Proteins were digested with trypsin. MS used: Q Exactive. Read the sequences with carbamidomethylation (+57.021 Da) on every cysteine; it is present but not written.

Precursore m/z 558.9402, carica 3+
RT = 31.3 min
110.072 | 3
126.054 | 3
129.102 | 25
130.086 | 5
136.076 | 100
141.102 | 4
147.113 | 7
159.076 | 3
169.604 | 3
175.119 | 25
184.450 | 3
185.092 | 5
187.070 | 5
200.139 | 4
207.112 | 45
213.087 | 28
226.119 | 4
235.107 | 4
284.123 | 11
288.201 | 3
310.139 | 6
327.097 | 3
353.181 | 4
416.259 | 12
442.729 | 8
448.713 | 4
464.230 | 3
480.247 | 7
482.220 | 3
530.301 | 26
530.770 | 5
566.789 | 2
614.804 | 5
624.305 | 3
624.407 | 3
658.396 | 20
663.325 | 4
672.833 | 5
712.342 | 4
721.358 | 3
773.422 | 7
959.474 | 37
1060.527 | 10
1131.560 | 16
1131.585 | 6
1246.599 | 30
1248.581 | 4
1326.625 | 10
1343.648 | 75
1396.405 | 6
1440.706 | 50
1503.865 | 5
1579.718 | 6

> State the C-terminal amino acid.
It is arginine (R).

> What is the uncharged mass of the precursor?
1673.799 Da, the result of (m/z minus 1.00728) times 3.

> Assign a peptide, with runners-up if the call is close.
YAPPDATGEDKNQLR
Match confidence: almost certain

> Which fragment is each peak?
immonium Y (136.076); y12 (1343.648); y13 (1440.706); a2 (207.112); y8 (959.474); y11 (1246.599); internal PD (213.087); y4 (530.301); y1 (175.119); y5 (658.396); y10 (1131.560); y3 (416.259); internal PDA (284.123); y12-NH3 (1326.625); y9 (1060.527); y7-H2O^2 (442.729); y8^2 (480.247); y6 (773.422); internal PPD (310.139); internal DA (187.070); internal PD-CO (185.092); y11-H2O^2 (614.804); y9^2 (530.770); y13-NH3^2 (712.342); b2 (235.107); y12-H2O^2 (663.325); internal PPDAT (482.220); y2 (288.201); internal TG (159.076)

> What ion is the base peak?
mz=136.076; ion=immonium Y; description=the immonium ion of tyrosine